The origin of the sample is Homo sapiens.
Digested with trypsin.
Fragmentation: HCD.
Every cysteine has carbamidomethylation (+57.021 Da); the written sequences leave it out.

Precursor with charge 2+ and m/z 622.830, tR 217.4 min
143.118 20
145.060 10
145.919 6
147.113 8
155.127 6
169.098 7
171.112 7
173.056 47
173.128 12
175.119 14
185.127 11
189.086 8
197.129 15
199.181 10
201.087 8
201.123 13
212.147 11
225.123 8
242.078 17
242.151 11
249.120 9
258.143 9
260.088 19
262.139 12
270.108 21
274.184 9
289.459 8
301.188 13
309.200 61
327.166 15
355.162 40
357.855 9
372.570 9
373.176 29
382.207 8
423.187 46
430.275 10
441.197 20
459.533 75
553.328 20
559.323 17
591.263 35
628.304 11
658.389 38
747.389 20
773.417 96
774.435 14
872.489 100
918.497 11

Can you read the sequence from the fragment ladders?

Neutral precursor mass: 1243.645 Da, from m/z 622.830 at charge 2+.

The y ladder begins at 19.018 (water plus a proton) and is read from the C-terminus:
y1 175.119: +156.101 = R
y2 274.184: +99.065 = V
y 430.275: +156.091 = a gap that fits R, or G + V (order open)
y 559.323: +129.048 = E
y 658.389: +99.066 = V
y 773.417: +115.028 = D
y 872.489: +99.072 = V
From the last y ion to the intact peptide (MH+): 372.16 = a gap consistent with W + W

Starting from a proton (1.007), the b series reads from the N-terminus:
b 173.056: +172.049 = a gap that fits D + G (order open)
b 260.088: +87.032 = S
b 373.176: +113.088 = L/I

These singly charged ions give only part of the sequence: [gap 172.049]SLVDVE[gap 156.091]VR. L = Leu or Ile.

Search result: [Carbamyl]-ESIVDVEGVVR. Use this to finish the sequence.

[Carbamyl]-E accounts for the 172.049 gap (calc. 172.048).
GV accounts for the 156.091 gap (calc. 156.090).
Its calculated mass is 1243.641 Da, and the precursor gives 1243.645.

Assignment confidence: 0.99
Annotated peaks: 175.12 is y_1; 274.18 is y_2; 430.28 is y_4; 559.32 is y_5; 658.39 is y_6; 773.42 is y_7; 872.49 is y_8; 173.06 is b_1; 260.09 is b_2; 373.18 is b_3; 242.08 is b_2-H2O; 355.16 is b_3-H2O; 145.06 is a_1; 173.13 is internal-SI-CO; 201.12 is internal-SI